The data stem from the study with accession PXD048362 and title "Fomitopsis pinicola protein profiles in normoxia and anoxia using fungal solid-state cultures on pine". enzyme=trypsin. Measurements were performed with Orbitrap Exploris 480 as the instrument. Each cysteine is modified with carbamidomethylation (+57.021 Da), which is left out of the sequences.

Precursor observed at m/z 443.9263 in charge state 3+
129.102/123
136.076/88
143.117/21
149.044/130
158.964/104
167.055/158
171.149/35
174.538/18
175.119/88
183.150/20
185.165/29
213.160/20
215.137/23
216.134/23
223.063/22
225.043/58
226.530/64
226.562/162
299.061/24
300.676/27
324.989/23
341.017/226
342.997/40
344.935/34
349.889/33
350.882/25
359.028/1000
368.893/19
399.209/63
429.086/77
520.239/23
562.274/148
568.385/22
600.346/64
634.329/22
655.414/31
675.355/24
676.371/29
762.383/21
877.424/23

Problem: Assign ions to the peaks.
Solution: {"136.076": "Y immonium", "175.119": "y1", "399.209": "y3", "562.274": "y4", "568.385": "b5", "655.414": "b6", "675.355": "y5", "762.383": "y6"}

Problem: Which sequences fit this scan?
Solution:
#1 KIVINSLYSHR (confident)

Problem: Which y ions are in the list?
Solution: y1, y3, y4, y5 and y6.